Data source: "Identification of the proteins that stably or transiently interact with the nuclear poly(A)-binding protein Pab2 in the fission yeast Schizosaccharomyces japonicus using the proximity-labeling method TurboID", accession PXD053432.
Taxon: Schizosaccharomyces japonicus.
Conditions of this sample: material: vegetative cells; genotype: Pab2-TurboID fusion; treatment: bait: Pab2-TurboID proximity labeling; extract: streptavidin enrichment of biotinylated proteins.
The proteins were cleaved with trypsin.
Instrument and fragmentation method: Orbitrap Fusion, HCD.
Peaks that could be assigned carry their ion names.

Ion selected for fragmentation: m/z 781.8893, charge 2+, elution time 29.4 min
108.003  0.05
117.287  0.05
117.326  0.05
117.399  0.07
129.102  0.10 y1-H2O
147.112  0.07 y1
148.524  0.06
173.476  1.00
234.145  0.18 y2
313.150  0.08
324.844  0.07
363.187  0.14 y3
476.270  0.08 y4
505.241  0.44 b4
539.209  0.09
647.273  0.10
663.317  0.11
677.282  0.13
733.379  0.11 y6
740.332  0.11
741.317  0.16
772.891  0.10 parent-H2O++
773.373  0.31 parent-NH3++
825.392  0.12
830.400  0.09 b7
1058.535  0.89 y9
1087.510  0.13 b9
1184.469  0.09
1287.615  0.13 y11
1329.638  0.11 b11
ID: KFNDPEVQEIESK
Match confidence: very strong, 99%
Not ruled out: none found
PTMs: none; Formula: C68H107N17O25; Monoisotopic mass: 1561.7624 Da; Mass error: +1.1 ppm; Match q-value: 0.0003; Protein: Heat shock protein Pss1 (pss1, B6K708); Protein's organism: Schizosaccharomyces japonicus; Precursor neutral mass: 1561.764 Da; Residues whose order the peaks leave open: K1-F2, N3-D4, P5-V7, Q8-E9